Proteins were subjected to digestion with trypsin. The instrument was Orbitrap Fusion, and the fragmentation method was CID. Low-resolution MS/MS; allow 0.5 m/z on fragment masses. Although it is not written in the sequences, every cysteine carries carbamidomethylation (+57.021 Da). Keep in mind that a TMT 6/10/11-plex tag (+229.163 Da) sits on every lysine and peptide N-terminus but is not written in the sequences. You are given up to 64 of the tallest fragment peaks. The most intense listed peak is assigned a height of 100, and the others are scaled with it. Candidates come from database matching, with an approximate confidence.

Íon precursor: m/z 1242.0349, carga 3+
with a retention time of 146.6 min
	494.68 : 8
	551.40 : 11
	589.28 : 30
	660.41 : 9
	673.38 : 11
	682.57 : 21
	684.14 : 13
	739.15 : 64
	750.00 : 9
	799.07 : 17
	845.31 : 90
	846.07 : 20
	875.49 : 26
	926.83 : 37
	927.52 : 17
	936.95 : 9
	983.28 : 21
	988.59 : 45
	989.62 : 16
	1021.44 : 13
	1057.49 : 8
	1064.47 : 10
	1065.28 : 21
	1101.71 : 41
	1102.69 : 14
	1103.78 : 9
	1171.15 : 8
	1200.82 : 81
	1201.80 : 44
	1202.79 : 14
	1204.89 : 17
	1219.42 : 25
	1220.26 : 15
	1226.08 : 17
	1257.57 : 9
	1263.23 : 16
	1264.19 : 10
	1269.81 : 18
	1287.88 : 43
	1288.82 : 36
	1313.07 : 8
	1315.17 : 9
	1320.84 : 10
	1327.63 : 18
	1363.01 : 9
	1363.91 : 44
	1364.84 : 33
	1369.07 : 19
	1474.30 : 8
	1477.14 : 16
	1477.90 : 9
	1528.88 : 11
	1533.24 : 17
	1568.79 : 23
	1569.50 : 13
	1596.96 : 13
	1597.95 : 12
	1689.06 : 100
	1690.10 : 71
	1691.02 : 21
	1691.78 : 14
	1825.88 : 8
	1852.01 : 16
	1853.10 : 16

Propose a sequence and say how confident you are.
IMDATNILVSPLVYLYPDIPKEEAFGK, 0.99

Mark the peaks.
1689.06 y11, 845.31 y11²⁺, 1200.82 b9, 1690.10 y11 isotope, 739.15 y9²⁺, 988.59 b7, 1201.80 b9 isotope, 1363.91 y8, 1287.88 b10, 1101.71 b8, 926.83 y12²⁺, 1288.82 b10 isotope, 1364.84 y8 isotope, 589.28 b3, 875.49 b6, 1219.42 y17²⁺, 1568.79 y24²⁺, 682.57 y8²⁺, 983.28 y13²⁺, 1369.07 y20²⁺, 1269.81 b10-H2O, 799.07 b13²⁺, 1533.24 y23²⁺, 989.62 b7 isotope, 1852.01 y12, 1853.10 y12 isotope, 1102.69 b8 isotope, 1596.96 b13, 1597.95 b13 isotope, 660.41 b4, 1171.15 y16²⁺

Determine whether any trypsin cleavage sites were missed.
1 missed, following K21.

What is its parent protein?
Signal transducer and activator of transcription 3 (STAT3, P40763), residues 659 to 685.

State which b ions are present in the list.
b3, b4, b6, b7, b8, b9, b10 and b13.